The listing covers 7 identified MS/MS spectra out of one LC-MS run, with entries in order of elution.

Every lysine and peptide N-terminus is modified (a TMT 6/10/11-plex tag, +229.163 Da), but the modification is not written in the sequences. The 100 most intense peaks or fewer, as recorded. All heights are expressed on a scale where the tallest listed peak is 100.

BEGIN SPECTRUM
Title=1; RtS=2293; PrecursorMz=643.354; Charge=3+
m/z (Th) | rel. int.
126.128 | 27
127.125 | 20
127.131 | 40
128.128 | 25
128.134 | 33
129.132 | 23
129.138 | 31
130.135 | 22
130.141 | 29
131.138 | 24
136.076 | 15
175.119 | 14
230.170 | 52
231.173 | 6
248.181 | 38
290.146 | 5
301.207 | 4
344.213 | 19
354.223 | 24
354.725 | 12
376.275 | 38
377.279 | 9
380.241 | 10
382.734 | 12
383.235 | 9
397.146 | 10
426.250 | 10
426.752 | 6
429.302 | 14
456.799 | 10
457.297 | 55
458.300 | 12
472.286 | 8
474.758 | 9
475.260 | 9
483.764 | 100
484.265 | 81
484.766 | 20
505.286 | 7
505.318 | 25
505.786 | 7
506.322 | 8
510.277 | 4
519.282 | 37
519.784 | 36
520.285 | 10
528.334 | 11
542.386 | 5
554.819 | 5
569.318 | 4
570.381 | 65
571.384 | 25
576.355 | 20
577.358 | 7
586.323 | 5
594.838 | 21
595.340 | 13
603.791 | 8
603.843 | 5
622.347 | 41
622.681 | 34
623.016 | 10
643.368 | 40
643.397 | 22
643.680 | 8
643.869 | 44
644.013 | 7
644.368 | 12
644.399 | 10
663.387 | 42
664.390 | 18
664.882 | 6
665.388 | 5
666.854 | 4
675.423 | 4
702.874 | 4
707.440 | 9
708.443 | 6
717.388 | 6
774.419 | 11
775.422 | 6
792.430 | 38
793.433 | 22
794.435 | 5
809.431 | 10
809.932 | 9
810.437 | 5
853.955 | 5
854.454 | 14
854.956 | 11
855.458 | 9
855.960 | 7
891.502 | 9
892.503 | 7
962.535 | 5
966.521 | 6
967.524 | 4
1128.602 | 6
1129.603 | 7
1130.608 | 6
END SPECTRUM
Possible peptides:
1) NIIHGSDAVESAEK: 0.99
Calculated mass: 1927.0417 Da
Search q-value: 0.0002
Protein: Nucleoside diphosphate kinase (awd, P08879)
Location: 116-129
Precursor neutral mass: 1927.040 Da
Peak labels: y1 at 376.275, y2 at 505.318, y3 at 576.355, y4 at 663.387, y5 at 792.430, y6 at 891.502, y7 at 962.535, b1 at 344.213, b2 at 457.297, b3 at 570.381, b4 at 707.440, b4 2+ at 354.223, b5 2+ at 382.734, b6 2+ at 426.250, b7 at 966.521, b7 2+ at 483.764, b8 2+ at 519.282, y5-H2O at 774.419, b7-H2O 2+ at 474.758, b8-H2O 2+ at 510.277, a2 at 429.302, a3 at 542.386, internal HGSD at 397.146, intact tag at 230.170, reporter ion at 126.128, reporter ion at 127.125, reporter ion at 127.131, reporter ion at 128.128, reporter ion at 128.134, reporter ion at 129.132, reporter ion at 129.138, reporter ion at 130.135, reporter ion at 130.141, reporter ion at 131.138, intact tag iso1 at 231.173, b4 2+ iso1 at 354.725, y1 iso1 at 377.279, b5 2+ iso1 at 383.235, b6 2+ iso1 at 426.752, b2 iso1 at 458.300, b7-H2O 2+ iso1 at 475.260, b7 2+ iso1 at 484.265, b7 2+ iso2 at 484.766, y2 iso1 at 506.322, b8 2+ iso1 at 519.784, b8 2+ iso2 at 520.285, b3 iso1 at 571.384, y3 iso1 at 577.358, y4 iso1 at 664.390, y4 iso2 at 665.388, b4 iso1 at 708.443, y5-H2O iso1 at 775.422, y5 iso1 at 793.433, y5 iso2 at 794.435, y6 iso1 at 892.503, b7 iso1 at 967.524

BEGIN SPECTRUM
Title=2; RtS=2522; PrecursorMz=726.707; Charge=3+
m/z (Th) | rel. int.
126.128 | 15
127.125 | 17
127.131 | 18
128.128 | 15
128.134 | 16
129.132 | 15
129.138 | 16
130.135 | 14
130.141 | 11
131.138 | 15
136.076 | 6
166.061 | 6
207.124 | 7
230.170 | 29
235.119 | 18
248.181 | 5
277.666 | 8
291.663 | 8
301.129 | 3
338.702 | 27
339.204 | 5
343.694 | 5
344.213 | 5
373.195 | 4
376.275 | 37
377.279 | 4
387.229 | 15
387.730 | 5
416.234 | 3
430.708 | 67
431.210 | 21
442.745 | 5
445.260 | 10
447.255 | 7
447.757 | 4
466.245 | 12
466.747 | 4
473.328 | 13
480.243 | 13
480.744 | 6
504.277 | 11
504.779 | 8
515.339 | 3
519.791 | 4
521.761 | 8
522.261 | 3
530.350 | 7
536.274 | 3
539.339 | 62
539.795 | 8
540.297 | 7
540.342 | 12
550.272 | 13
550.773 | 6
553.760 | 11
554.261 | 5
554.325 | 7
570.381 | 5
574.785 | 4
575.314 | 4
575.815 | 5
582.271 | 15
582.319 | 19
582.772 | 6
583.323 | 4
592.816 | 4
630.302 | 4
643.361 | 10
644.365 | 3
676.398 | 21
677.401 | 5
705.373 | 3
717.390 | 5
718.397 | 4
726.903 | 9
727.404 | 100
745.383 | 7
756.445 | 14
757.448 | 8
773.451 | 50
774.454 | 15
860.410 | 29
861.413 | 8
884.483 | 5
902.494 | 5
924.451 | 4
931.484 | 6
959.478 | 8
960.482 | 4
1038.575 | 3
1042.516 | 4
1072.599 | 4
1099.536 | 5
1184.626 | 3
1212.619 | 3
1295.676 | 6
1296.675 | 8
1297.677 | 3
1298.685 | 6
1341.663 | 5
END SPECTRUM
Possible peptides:
1) NTHYDVM[Oxidation]GLEPHYK: 0.99
Calculated mass: 2177.0981 Da
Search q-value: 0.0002
Protein: Bent, isoform F (bt, D1YSG0)
Location: 7005-7018
Precursor neutral mass: 2177.099 Da
Peak labels: y1 at 376.275, y2 at 539.339, y3 at 676.398, y3 2+ at 338.702, y4 at 773.451, y4 2+ at 387.229, y5 at 902.494, y7 at 1072.599, b1 at 344.213, b2 at 445.260, b3 at 582.319, b3 2+ at 291.663, b4 at 745.383, b4 2+ at 373.195, b5 at 860.410, b5 2+ at 430.708, b6 at 959.478, b6 2+ at 480.243, b7 2+ at 553.760, b8 2+ at 582.271, y5-H2O at 884.483, y5-H2O 2+ at 442.745, b7-CH4SO at 1042.516, b8-CH4SO at 1099.536, b9-CH4SO at 1212.619, b9-NH3 2+ at 630.302, b10-CH4SO at 1341.663, a3 at 554.325, a4 at 717.390, a6 at 931.484, p-CH4SO 3+ at 705.373, internal PH-CO at 207.124, internal PH at 235.119, internal HY at 301.129, imm Y at 136.076, intact tag at 230.170, reporter ion at 126.128, reporter ion at 127.125, reporter ion at 127.131, reporter ion at 128.128, reporter ion at 128.134, reporter ion at 129.132, reporter ion at 129.138, reporter ion at 130.135, reporter ion at 130.141, reporter ion at 131.138, y3 2+ iso1 at 339.204, y1 iso1 at 377.279, y4 2+ iso1 at 387.730, b5 2+ iso1 at 431.210, b6 2+ iso1 at 480.744, y2 iso1 at 540.342, b7 2+ iso1 at 554.261, b8 2+ iso1 at 582.772, b3 iso1 at 583.323, y3 iso1 at 677.401, a4 iso1 at 718.397, y4 iso1 at 774.454, b5 iso1 at 861.413, b6 iso1 at 960.482

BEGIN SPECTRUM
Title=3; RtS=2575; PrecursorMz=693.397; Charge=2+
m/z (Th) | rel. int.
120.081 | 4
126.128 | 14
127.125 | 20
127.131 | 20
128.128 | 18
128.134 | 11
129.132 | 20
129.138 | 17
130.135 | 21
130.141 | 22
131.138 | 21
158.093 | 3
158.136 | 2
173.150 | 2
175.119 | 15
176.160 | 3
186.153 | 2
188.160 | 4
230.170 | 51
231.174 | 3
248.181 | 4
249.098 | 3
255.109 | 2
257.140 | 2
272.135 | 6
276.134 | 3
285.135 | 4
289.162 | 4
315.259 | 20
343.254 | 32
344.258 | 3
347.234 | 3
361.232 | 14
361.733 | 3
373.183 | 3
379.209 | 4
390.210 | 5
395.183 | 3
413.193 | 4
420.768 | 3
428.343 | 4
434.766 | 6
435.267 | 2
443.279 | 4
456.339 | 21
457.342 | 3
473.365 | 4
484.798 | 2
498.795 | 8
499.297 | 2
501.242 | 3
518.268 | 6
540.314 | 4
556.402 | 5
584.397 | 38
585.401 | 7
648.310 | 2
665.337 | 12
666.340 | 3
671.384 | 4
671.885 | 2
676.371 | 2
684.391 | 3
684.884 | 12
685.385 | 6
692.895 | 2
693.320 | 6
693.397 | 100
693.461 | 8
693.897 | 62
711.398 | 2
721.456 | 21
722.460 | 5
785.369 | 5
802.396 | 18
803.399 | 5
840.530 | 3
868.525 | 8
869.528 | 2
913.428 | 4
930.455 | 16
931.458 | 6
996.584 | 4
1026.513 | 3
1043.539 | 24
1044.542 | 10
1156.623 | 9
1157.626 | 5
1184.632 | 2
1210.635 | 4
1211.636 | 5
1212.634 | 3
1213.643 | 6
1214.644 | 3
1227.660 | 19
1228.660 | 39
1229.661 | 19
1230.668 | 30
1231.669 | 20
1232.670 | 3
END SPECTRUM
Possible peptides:
1) LLQHFQTNR: 0.99
Calculated mass: 1384.7778 Da
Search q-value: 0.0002
Protein: Krueppel homolog 2 (Kr-h2, Q9V447)
Location: 41-49
Precursor neutral mass: 1384.779 Da
Peak labels: y1 at 175.119, y2 at 289.162, y3 at 390.210, y4 at 518.268, y5 at 665.337, y6 at 802.396, y7 at 930.455, y8 at 1043.539, b1 at 343.254, b2 at 456.339, b3 at 584.397, b4 at 721.456, b4 2+ at 361.232, b5 at 868.525, b5 2+ at 434.766, b6 at 996.584, b6 2+ at 498.795, y1-NH3 at 158.093, y2-NH3 at 272.135, y3-NH3 at 373.183, y4-NH3 at 501.242, y5-NH3 at 648.310, y6-NH3 at 785.369, y7-NH3 at 913.428, y8-NH3 at 1026.513, b7-H2O 2+ at 540.314, a1 at 315.259, a2 at 428.343, a3 at 556.402, a4 at 693.461, a5 at 840.530, p-H2O 2+ at 684.391, p-NH3 2+ at 684.884, p 2+ at 693.397, internal HF-CO at 257.140, internal FQ at 276.134, internal HF at 285.135, internal LQH at 379.209, internal QHF at 413.193, imm F at 120.081, intact tag at 230.170, reporter ion at 126.128, reporter ion at 127.125, reporter ion at 127.131, reporter ion at 128.128, reporter ion at 128.134, reporter ion at 129.132, reporter ion at 129.138, reporter ion at 130.135, reporter ion at 130.141, reporter ion at 131.138, intact tag iso1 at 231.174, b1 iso1 at 344.258, b4 2+ iso1 at 361.733, b5 2+ iso1 at 435.267, b2 iso1 at 457.342, b6 2+ iso1 at 499.297, b3 iso1 at 585.401, y5 iso1 at 666.340, p-NH3 2+ iso1 at 685.385, p 2+ iso1 at 693.897, b4 iso1 at 722.460, y6 iso1 at 803.399, b5 iso1 at 869.528, y7 iso1 at 931.458, y8 iso1 at 1044.542

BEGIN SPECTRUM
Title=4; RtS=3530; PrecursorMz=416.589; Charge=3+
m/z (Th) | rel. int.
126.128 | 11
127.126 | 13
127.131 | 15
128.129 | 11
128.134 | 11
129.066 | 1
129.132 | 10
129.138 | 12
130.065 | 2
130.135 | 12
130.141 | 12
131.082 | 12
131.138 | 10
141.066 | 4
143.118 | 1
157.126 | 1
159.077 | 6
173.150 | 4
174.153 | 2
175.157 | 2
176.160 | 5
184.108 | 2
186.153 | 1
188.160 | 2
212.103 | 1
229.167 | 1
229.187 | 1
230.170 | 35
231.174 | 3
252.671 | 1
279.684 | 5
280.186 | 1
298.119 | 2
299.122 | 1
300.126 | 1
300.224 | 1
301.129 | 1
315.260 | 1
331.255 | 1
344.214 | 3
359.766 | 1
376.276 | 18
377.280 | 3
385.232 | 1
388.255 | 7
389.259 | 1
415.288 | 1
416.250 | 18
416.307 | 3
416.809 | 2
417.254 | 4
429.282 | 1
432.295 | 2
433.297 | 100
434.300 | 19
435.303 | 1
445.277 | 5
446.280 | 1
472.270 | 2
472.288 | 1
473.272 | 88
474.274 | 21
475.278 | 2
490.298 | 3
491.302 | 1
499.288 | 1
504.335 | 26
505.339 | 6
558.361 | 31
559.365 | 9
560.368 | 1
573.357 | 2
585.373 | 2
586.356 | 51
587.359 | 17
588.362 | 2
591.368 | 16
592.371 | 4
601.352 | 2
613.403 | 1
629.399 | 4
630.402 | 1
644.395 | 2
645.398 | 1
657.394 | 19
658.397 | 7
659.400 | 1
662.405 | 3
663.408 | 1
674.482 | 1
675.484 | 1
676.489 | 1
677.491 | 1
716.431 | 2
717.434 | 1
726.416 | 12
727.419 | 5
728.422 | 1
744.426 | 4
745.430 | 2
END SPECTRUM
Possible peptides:
1) WGIASAGK: 0.99
Calculated mass: 1246.7440 Da
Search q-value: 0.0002
Protein: Trans-1,2-dihydrobenzene-1,2-diol dehydrogenase (Dmel\CG3609, Q9VQB4)
Location: 7-14
Precursor neutral mass: 1246.745 Da
Peak labels: y1 at 376.276, y2 at 433.297, y3 at 504.335, y3 2+ at 252.671, y4 at 591.368, y5 at 662.405, b2 at 473.272, b3 at 586.356, b4 at 657.394, b5 at 744.426, y2-H2O at 415.288, y4-H2O at 573.357, y5-H2O at 644.395, b5-H2O at 726.416, a1 at 388.255, a2 at 445.277, a3 at 558.361, a4 at 629.399, a5 at 716.431, internal AG at 129.066, internal AS-CO at 131.082, internal AS-H2O at 141.066, internal AS at 159.077, intact tag at 230.170, reporter ion at 126.128, reporter ion at 127.126, reporter ion at 127.131, reporter ion at 128.129, reporter ion at 128.134, reporter ion at 129.132, reporter ion at 129.138, reporter ion at 130.135, reporter ion at 130.141, reporter ion at 131.138, intact tag iso1 at 231.174, y1 iso1 at 377.280, a1 iso1 at 389.259, y2 iso1 at 434.300, y2 iso2 at 435.303, a2 iso1 at 446.280, b2 iso1 at 474.274, b2 iso2 at 475.278, y3 iso1 at 505.339, a3 iso1 at 559.365, a3 iso2 at 560.368, b3 iso1 at 587.359, b3 iso2 at 588.362, y4 iso1 at 592.371, a4 iso1 at 630.402, y5-H2O iso1 at 645.398, b4 iso1 at 658.397, b4 iso2 at 659.400, y5 iso1 at 663.408, a5 iso1 at 717.434, b5-H2O iso1 at 727.419, b5-H2O iso2 at 728.422, b5 iso1 at 745.430

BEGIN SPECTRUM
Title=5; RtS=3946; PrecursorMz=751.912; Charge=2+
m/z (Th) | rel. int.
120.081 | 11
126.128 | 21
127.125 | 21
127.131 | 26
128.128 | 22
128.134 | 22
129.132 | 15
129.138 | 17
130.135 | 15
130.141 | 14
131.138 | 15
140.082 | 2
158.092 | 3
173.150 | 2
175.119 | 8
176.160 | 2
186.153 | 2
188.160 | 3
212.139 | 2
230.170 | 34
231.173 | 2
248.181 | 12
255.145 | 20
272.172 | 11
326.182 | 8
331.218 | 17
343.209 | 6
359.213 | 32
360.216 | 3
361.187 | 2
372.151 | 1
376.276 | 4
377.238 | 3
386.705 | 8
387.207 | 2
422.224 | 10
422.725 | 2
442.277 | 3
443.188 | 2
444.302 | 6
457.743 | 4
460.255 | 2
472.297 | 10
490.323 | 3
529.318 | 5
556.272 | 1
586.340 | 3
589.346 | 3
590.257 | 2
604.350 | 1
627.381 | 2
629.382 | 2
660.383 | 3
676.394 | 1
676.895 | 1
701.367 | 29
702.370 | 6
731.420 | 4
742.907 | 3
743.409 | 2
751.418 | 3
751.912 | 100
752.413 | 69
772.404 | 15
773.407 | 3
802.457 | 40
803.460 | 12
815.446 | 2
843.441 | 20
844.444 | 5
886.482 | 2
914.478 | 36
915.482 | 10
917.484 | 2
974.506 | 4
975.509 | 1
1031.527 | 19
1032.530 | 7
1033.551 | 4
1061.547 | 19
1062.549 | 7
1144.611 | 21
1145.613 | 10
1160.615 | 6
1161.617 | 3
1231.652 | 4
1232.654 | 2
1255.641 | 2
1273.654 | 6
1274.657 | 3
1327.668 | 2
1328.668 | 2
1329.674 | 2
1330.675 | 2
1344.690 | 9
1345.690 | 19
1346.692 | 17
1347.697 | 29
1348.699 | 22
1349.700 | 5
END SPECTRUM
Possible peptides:
1) ELGGDAAAFVAPR: 0.99
Calculated mass: 1501.8092 Da
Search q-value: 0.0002
Protein: Protein clueless (clu, A1ZAB5)
Location: 527-539
Precursor neutral mass: 1501.809 Da
Peak labels: y1 at 175.119, y2 at 272.172, y3 at 343.209, y4 at 442.277, y5 at 589.346, y6 at 660.383, y7 at 731.420, y8 at 802.457, y9 at 917.484, y10 at 974.506, y11 at 1031.527, y12 at 1144.611, b1 at 359.213, b2 at 472.297, b3 at 529.318, b4 at 586.340, b5 at 701.367, b6 at 772.404, b7 at 843.441, b8 at 914.478, b9 at 1061.547, b10 at 1160.615, b11 at 1231.652, y1-NH3 at 158.092, y2-NH3 at 255.145, y3-NH3 at 326.182, a1 at 331.218, a2 at 444.302, a7 at 815.446, a8 at 886.482, a9 at 1033.551, p-H2O 2+ at 742.907, p 2+ at 751.912, internal AAAF at 361.187, imm F at 120.081, intact tag at 230.170, reporter ion at 126.128, reporter ion at 127.125, reporter ion at 127.131, reporter ion at 128.128, reporter ion at 128.134, reporter ion at 129.132, reporter ion at 129.138, reporter ion at 130.135, reporter ion at 130.141, reporter ion at 131.138, intact tag iso1 at 231.173, b1 iso1 at 360.216, b5 iso1 at 702.370, p-H2O 2+ iso1 at 743.409, p 2+ iso1 at 752.413, b6 iso1 at 773.407, y8 iso1 at 803.460, b7 iso1 at 844.444, b8 iso1 at 915.482, y10 iso1 at 975.509, y11 iso1 at 1032.530, b9 iso1 at 1062.549, y12 iso1 at 1145.613, b10 iso1 at 1161.617, b11 iso1 at 1232.654

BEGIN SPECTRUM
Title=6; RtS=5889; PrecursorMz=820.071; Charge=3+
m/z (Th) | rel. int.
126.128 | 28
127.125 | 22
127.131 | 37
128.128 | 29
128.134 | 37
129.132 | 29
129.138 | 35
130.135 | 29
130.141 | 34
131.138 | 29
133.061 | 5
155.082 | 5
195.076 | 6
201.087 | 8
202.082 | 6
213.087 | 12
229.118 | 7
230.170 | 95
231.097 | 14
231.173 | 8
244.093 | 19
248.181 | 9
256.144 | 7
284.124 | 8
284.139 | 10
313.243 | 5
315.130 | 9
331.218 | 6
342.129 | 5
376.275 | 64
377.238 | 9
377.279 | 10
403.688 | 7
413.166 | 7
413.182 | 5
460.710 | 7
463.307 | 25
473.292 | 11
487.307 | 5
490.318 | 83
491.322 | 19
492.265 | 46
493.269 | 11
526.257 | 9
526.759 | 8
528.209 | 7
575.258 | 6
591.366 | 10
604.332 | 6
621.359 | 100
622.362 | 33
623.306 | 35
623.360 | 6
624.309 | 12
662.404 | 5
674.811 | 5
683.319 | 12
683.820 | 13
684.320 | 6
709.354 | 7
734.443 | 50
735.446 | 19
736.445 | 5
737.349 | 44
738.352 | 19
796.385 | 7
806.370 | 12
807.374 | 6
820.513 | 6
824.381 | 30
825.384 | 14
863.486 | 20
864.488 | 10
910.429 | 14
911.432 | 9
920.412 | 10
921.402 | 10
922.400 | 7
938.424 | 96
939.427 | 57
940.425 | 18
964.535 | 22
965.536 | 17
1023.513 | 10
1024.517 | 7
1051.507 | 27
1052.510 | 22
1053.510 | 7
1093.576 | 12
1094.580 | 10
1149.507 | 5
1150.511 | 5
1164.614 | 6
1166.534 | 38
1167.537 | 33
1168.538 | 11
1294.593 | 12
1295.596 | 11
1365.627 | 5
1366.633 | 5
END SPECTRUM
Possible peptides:
1) FDMNSNIDQAETEIMNK: 0.99
Calculated mass: 2457.1922 Da
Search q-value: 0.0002
Protein: Uncharacterized protein, isoform D (Dmel\CG31974, M9PDQ9)
Location: 199-215
Precursor neutral mass: 2457.191 Da
Peak labels: y1 at 376.275, y2 at 490.318, y3 at 621.359, y4 at 734.443, y5 at 863.486, y6 at 964.535, y7 at 1093.576, y8 at 1164.614, b1 at 377.238, b2 at 492.265, b3 at 623.306, b4 at 737.349, b5 at 824.381, b6 at 938.424, b7 at 1051.507, b8 at 1166.534, b9 at 1294.593, b10 at 1365.627, y2-NH3 at 473.292, y3-NH3 at 604.332, b5-H2O at 806.370, b6-H2O at 920.412, b6-NH3 at 921.402, b8-NH3 at 1149.507, a4 at 709.354, a5 at 796.385, a6 at 910.429, a7 at 1023.513, internal AE at 201.087, internal NS at 202.082, internal ET-H2O at 213.087, internal ID at 229.118, internal ET at 231.097, internal DQ at 244.093, internal DQA at 315.130, intact tag at 230.170, reporter ion at 126.128, reporter ion at 127.125, reporter ion at 127.131, reporter ion at 128.128, reporter ion at 128.134, reporter ion at 129.132, reporter ion at 129.138, reporter ion at 130.135, reporter ion at 130.141, reporter ion at 131.138, intact tag iso1 at 231.173, y1 iso1 at 377.279, y2 iso1 at 491.322, b2 iso1 at 493.269, y3 iso1 at 622.362, y3 iso2 at 623.360, b3 iso1 at 624.309, y4 iso1 at 735.446, y4 iso2 at 736.445, b4 iso1 at 738.352, b5-H2O iso1 at 807.374, b5 iso1 at 825.384, y5 iso1 at 864.488, a6 iso1 at 911.432, b6-NH3 iso1 at 922.400, b6 iso1 at 939.427, b6 iso2 at 940.425, y6 iso1 at 965.536, a7 iso1 at 1024.517, b7 iso1 at 1052.510, b7 iso2 at 1053.510, y7 iso1 at 1094.580, b8-NH3 iso1 at 1150.511, b8 iso1 at 1167.537, b8 iso2 at 1168.538, b9 iso1 at 1295.596, b10 iso1 at 1366.633

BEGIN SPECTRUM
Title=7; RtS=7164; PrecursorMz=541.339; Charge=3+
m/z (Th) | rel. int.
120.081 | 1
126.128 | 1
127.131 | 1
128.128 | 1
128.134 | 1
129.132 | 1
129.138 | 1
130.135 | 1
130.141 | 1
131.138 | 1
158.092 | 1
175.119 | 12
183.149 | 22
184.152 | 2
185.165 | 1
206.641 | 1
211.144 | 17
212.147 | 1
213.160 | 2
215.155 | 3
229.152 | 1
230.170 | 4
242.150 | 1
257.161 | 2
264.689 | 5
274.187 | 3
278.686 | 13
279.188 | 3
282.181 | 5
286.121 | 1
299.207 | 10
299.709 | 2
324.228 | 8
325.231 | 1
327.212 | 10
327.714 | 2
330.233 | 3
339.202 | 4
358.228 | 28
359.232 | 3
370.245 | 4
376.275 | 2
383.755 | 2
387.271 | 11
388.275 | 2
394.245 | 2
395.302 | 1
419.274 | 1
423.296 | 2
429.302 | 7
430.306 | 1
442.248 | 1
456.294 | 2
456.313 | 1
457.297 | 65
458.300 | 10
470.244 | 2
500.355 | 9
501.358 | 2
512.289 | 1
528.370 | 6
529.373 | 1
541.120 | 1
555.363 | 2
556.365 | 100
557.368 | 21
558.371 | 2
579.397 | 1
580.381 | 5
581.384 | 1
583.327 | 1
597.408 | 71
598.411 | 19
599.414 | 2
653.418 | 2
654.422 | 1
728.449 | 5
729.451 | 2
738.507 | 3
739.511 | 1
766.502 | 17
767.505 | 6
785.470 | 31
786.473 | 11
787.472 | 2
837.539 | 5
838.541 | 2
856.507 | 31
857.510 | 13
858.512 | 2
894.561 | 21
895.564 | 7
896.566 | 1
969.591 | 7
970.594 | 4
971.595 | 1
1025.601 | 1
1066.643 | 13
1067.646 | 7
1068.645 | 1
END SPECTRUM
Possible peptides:
1) QVVPLAGMPILVR: 0.99
Calculated mass: 1620.9952 Da
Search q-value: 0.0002
Protein: EG:152A3.5 protein (Fbgn0003116;pn protein) (pn, O18399)
Location: 263-275
Precursor neutral mass: 1620.995 Da
Peak labels: y1 at 175.119, y2 at 274.187, y3 at 387.271, y4 at 500.355, y5 at 597.408, y5 2+ at 299.207, y6 at 728.449, y7 at 785.470, y8 at 856.507, y9 at 969.591, y10 at 1066.643, b1 at 358.228, b2 at 457.297, b3 at 556.365, b4 at 653.418, b5 at 766.502, b6 at 837.539, b7 at 894.561, b8 at 1025.601, y1-NH3 at 158.092, y2-NH3 at 257.161, y3-NH3 at 370.245, y5-NH3 at 580.381, a1 at 330.233, a2 at 429.302, a3 at 528.370, a5 at 738.507, internal PL-CO at 183.149, internal LV-CO at 185.165, internal PL at 211.144, internal LV at 213.160, internal LAG at 242.150, internal PLA at 282.181, internal GMP at 286.121, internal PIL at 324.228, internal PLAG at 339.202, internal PILV at 423.296, internal PLAGM at 470.244, intact tag at 230.170, reporter ion at 126.128, reporter ion at 127.131, reporter ion at 128.128, reporter ion at 128.134, reporter ion at 129.132, reporter ion at 129.138, reporter ion at 130.135, reporter ion at 130.141, reporter ion at 131.138, internal PL-CO iso1 at 184.152, internal PL iso1 at 212.147, y5 2+ iso1 at 299.709, internal PIL iso1 at 325.231, b1 iso1 at 359.232, y3 iso1 at 388.275, a2 iso1 at 430.306, b2 iso1 at 458.300, y4 iso1 at 501.358, a3 iso1 at 529.373, b3 iso1 at 557.368, b3 iso2 at 558.371, y5-NH3 iso1 at 581.384, y5 iso1 at 598.411, y5 iso2 at 599.414, b4 iso1 at 654.422, y6 iso1 at 729.451, a5 iso1 at 739.511, b5 iso1 at 767.505, y7 iso1 at 786.473, y7 iso2 at 787.472, b6 iso1 at 838.541, y8 iso1 at 857.510, y8 iso2 at 858.512, b7 iso1 at 895.564, b7 iso2 at 896.566, y9 iso1 at 970.594, y9 iso2 at 971.595, y10 iso1 at 1067.646, y10 iso2 at 1068.645

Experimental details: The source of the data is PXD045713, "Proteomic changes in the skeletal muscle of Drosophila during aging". Organism(s): Drosophila melanogaster. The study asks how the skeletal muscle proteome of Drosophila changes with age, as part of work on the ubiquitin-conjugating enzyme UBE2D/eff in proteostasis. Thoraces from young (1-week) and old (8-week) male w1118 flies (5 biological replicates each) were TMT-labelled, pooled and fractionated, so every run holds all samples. Experimental condition: run type: fraction series; strain: w1118; material: thorax (skeletal muscle), male; mixed conditions: age 1 week and 8 weeks; fraction: 12. Peptides were produced with trypsin as the protease. Run on Orbitrap Fusion, fragmented with HCD.